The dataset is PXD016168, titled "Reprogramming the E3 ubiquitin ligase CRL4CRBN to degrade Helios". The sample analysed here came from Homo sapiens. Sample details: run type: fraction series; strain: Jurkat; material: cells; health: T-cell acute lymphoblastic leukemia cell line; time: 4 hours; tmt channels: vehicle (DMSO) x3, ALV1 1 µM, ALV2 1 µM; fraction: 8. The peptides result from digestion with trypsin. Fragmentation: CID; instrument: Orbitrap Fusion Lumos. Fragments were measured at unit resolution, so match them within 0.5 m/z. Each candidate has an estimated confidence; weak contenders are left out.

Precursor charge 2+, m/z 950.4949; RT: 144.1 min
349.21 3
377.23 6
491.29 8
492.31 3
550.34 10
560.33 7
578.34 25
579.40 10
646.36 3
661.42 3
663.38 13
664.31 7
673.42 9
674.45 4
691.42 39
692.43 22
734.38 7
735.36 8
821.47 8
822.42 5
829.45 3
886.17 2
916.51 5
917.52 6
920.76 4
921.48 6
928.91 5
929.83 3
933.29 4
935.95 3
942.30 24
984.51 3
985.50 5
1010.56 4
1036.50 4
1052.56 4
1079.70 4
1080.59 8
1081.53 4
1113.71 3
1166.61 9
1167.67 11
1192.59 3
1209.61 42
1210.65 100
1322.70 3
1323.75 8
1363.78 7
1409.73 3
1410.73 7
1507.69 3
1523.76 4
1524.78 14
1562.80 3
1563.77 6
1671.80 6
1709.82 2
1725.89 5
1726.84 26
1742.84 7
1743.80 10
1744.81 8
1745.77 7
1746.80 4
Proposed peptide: (tmt)-FNSLPQYSPVTFDR
Probability: 99%
Could also be: none
Modifications: a TMT 6/10/11-plex tag on the N-terminus | Chemical formula: C85[13C]4H131N20[15N]O25 | Matched intensity: 41% | Organism: Homo sapiens
Assigned peaks: 1209.61: y(10) | 691.42: b(4) | 578.34: b(3) | 692.43: b(4) M+1 | 663.38: a(4) | 579.40: b(3) M+1 | 550.34: a(3) | 1166.61: b(8) | 673.42: b(4)-H2O | 491.29: b(2) | 821.47: y(7) | 560.33: b(3)-H2O | 734.38: y(6) | 377.23: b(1) | 916.51: b(6) | 1725.89: b(13) | 1079.70: b(7) | 1523.76: y(13) | 984.51: y(8) | 492.31: b(2) M+1 | 1409.73: y(12) | 1322.70: y(11) | 349.21: a(1) | 1192.59: y(10)-NH3